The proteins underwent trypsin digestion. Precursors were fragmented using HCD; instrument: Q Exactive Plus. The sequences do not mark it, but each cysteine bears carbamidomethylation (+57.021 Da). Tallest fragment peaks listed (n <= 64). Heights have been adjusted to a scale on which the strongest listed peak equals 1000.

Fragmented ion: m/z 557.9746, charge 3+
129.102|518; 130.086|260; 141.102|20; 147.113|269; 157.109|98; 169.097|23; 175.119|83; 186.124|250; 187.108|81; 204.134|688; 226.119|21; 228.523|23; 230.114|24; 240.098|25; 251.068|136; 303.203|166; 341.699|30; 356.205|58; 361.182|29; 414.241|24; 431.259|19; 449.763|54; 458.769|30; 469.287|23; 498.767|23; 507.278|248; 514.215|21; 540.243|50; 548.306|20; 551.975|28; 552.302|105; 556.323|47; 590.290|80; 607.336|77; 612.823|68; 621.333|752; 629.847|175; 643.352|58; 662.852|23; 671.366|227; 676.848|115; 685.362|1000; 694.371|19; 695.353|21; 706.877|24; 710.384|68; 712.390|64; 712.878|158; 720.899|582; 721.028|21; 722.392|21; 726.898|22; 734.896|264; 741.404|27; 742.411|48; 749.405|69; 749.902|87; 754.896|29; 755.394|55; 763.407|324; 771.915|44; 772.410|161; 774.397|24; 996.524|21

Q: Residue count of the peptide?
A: It has 15 residues.

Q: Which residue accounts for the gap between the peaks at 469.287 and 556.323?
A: The gap is 87.036, which matches serine (S), residue mass 87.032.

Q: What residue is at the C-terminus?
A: Lysine (K).

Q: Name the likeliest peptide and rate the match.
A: RQAISSVRDVEQVGK
Estimated probability: 99%
Alternatives: none

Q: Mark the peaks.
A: 129.102 [y1-H2O], 130.086 [y1-NH3], 147.113 [y1], 186.124 [y2-H2O], 187.108 [y2-NH3], 204.134 [y2], 303.203 [y3], 356.205 [b3], 431.259 [y4], 449.763 [b8^2], 469.287 [b4], 498.767 [b9-NH3^2], 507.278 [b9^2], 551.975 [precursor-H2O^3], 552.302 [precursor-NH3^3], 556.323 [b5], 612.823 [b11-NH3^2], 621.333 [b11^2], 643.352 [b6], 676.848 [b12-NH3^2], 685.362 [b12^2], 734.896 [b13^2], 749.405 [y14-H2O^2], 749.902 [y14-NH3^2], 754.896 [b14-NH3^2], 763.407 [b14^2], 774.397 [y7], 996.524 [b9-NH3]

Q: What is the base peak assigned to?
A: m/z 685.362 represents b12^2, namely the first 12 residues (RQAISSVRDVEQ), charge 2+.

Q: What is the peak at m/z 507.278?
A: The ion b9^2 gives the peak at m/z 507.278; it corresponds to the first 9 residues (RQAISSVRD), charge 2+.

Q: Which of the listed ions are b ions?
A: b3, b4, b5, b6, b8, b9, b11, b12, b13 and b14.